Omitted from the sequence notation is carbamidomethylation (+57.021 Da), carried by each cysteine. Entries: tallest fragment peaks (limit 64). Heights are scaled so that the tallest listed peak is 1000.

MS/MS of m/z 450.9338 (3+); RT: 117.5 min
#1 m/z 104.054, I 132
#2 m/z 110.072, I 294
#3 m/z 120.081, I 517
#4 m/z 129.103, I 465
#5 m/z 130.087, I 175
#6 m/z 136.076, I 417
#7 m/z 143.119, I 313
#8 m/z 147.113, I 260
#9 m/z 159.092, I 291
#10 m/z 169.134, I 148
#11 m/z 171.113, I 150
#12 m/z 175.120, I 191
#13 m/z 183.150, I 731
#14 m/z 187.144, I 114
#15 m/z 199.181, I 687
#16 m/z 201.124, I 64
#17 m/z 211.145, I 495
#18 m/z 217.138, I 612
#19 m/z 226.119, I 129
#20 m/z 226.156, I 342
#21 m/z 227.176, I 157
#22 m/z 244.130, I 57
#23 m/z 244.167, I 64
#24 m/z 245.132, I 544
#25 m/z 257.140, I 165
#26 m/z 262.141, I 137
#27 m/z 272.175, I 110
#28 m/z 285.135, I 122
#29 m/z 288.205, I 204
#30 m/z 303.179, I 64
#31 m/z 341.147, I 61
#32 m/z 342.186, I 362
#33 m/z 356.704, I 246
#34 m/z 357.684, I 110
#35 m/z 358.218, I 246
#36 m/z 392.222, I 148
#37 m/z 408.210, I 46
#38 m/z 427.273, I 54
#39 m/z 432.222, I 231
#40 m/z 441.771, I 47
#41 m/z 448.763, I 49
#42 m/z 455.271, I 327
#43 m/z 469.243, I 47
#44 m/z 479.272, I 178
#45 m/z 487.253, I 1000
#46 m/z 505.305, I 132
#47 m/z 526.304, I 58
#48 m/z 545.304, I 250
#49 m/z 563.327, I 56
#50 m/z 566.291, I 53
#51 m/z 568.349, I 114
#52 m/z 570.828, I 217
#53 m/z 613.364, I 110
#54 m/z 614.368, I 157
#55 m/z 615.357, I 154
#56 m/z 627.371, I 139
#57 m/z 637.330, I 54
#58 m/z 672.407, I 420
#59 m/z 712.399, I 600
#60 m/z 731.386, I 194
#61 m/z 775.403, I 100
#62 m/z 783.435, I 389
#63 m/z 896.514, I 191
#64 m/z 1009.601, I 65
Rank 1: PLMLIAPKPQDK
Certainty: 99%
Elemental formula: C62H107N15O16S
Calculated monoisotopic mass: 1349.7741 Da
Bond coverage: 9 of 11
Precursor neutral mass: 1349.780 Da
Order not shown by the fragments: P7-K8, P9-Q10
Marked peaks: 487.253 (y4); 183.150 (a2); 199.181 (LI-CO internal); 217.138 (LM-CO internal); 712.399 (y6); 245.132 (LM internal); 211.145 (b2); 129.103 (y1-H2O); 783.435 (y7); 342.186 (b3); 226.156 (PK internal); 455.271 (b4); 147.113 (y1); 358.218 (LML internal); 356.704 (y6 2+); 570.828 (y10 2+); 896.514 (y8); 130.087 (y1-NH3); 227.176 (LI internal); 392.222 (y7 2+); 627.371 (y11 2+); 262.141 (y2); 104.054 (imm M); 505.305 (y9 2+); 226.119 (PQ internal); 568.349 (b5); 1009.601 (y9); 341.147 (PQD internal); 244.130 (y4 2+); 427.273 (a4); 566.291 (PKPQD internal); 448.763 (y8 2+); 469.243 (y4-H2O)

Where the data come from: Material from Homo sapiens was analysed. Sample conditions: material: cell line; strain: IGROV1CP. Cleaved with trypsin. Fragmentation: HCD.